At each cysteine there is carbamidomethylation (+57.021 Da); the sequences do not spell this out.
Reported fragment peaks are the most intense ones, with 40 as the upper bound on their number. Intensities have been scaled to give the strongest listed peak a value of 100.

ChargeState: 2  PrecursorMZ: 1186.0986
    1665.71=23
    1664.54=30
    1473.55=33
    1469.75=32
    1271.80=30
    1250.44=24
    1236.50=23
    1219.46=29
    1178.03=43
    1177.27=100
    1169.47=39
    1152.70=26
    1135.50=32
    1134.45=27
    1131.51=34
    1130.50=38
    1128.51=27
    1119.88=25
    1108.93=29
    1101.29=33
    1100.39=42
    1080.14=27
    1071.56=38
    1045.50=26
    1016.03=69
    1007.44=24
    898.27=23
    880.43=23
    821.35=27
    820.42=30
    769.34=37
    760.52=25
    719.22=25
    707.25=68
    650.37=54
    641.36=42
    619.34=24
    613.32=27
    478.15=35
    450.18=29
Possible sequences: {"VLQHYQESDK[Label:13C(6)15N(2)]GEELGPGNVQK[Label:13C(6)15N(2)]": "firm"}
Modified residues: a heavy SILAC label on K10 and a heavy SILAC label on K21
Monoisotopic mass: 2370.1787 Da
Precursor error: +1.7 ppm
Share of listed intensity explained: 63%
Protein: Mitochondrial carrier homolog 2 (MTCH2, Q9Y6C9)
Location: 91-111
Precursor neutral mass: 2370.183 Da
Assignments:
a4	450.18
b4	478.15
a5	613.32
b5	641.36
y6	650.37
y7	707.25
b6	769.34
y8	820.42
b7-H2O	880.43
b7	898.27
y18²⁺	1016.03
y19²⁺	1080.14
b9	1100.39
b9 isotope	1101.29
b20²⁺	1108.93
y11	1135.50
precursor-H2O²⁺	1177.27
b10-NH3	1219.46
b10	1236.50
y12	1271.80
y14	1473.55
b14	1664.54
b14 isotope	1665.71

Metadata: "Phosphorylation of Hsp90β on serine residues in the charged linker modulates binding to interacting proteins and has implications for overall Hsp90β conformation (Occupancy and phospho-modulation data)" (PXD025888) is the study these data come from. The sample analysed here came from Homo sapiens. The data come from Orbitrap Fusion. Expect fragment mass errors of up to 0.5 m/z.